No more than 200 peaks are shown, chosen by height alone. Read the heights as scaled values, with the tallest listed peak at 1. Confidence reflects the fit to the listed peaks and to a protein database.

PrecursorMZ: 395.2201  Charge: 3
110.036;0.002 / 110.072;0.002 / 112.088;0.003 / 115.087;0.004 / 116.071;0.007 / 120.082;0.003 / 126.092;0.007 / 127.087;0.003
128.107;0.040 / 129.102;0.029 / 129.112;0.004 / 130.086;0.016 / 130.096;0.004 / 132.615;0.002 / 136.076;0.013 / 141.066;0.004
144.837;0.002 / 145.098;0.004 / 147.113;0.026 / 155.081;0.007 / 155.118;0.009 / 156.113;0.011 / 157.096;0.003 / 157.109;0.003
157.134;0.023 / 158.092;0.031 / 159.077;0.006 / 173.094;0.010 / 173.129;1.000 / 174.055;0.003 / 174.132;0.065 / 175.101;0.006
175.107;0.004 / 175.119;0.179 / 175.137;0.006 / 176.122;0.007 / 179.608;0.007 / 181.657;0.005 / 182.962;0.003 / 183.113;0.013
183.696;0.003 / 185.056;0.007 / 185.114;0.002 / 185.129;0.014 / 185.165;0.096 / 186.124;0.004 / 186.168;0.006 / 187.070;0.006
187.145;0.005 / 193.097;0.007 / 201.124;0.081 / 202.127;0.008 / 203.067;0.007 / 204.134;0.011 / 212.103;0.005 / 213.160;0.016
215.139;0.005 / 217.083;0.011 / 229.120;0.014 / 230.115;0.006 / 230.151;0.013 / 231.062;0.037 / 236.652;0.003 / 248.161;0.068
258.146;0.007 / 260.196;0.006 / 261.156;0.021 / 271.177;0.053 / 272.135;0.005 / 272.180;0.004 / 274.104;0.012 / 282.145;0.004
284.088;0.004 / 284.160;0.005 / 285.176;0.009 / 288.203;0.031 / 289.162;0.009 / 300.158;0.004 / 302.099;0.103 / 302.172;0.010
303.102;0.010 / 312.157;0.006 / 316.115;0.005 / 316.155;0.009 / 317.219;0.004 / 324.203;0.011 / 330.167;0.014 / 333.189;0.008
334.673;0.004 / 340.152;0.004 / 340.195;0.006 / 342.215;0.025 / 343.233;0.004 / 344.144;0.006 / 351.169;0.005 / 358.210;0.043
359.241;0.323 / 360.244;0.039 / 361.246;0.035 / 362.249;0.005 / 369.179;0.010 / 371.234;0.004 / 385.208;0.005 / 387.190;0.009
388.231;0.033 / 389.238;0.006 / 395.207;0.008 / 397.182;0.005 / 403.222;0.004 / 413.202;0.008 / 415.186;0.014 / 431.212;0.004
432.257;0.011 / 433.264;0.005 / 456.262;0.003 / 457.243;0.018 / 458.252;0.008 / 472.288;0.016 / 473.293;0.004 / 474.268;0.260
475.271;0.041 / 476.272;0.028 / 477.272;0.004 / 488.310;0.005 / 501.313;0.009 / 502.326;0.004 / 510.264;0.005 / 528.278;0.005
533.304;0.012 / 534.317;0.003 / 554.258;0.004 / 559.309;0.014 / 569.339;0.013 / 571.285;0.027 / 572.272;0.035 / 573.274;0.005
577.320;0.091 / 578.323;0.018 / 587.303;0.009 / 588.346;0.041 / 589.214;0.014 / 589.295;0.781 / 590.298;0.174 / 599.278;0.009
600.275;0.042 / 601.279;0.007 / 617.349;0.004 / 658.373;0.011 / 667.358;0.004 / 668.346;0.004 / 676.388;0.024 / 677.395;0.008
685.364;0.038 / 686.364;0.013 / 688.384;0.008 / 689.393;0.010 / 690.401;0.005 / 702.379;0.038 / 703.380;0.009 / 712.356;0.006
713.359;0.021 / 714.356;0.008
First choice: EREANLIPGGK
ID confidence: 0.90
Modifications: none | Molecular formula: C50H86N16O17 | Calculated mass: 1182.6357 Da | Intensity explained: 6% | Bonds covered: 6 of 10 | Protein match: Uncharacterized protein (Rv0123, O07173) | Neutral mass: 1182.638 Da
Marked peaks:
112.088,immonium R-NH3
129.102,y1-H2O
130.086,y1-NH3
147.113,y1
179.608,y4²⁺
186.124,y2-H2O
204.134,y2
261.156,y3
358.210,y4
397.182,b3-H2O
510.264,b10-H2O²⁺
600.275,b5
601.279,b5 M+1
685.364,a6
686.364,a6 M+1
713.359,b6
714.356,b6 M+1
Probably co-isolated: SLDDAIR (2+), giving y1 175.119, b2 201.124, y2 288.203, y3 359.241, y4 474.268, y5 589.295, y6 702.379

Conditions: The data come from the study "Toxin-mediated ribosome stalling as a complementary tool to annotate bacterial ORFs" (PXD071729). The analysed material came from Mycobacterium tuberculosis H37Rv. Proteins were subjected to digestion with trypsin. Instrument = Orbitrap Eclipse.